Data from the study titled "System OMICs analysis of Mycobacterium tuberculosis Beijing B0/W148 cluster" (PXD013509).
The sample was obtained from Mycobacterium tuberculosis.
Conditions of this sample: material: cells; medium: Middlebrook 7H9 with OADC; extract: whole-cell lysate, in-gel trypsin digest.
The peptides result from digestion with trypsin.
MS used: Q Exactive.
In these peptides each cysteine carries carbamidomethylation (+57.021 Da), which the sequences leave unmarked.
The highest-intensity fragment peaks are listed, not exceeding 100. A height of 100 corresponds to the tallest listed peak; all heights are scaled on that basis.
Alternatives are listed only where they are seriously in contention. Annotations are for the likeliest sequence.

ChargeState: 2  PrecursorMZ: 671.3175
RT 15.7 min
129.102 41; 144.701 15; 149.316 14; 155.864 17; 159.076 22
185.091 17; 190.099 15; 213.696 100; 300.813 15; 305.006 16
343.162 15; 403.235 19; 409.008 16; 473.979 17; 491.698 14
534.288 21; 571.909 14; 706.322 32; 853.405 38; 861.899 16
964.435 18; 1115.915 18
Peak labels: y5 (534.29) | y8 +FGD (853.41) | b2 +TG (159.08) | y1-H2O (129.10) | y9-NH3 (964.44) | b4-H2O (343.16)
Call: TGTTQFGDTTANK
Probability correct: 90%
Modified residues: none
Formula: C55H88N16O23
Calculated mass: 1340.6208 Da
Intensity explained: 31%
Source protein: Penicillin-binding protein 1A (ponA1, P71707)
Measured neutral mass: 1340.620 Da
Order not fixed by the main ion series: T1-G2, T3-Q5, F6-D8, T9-K13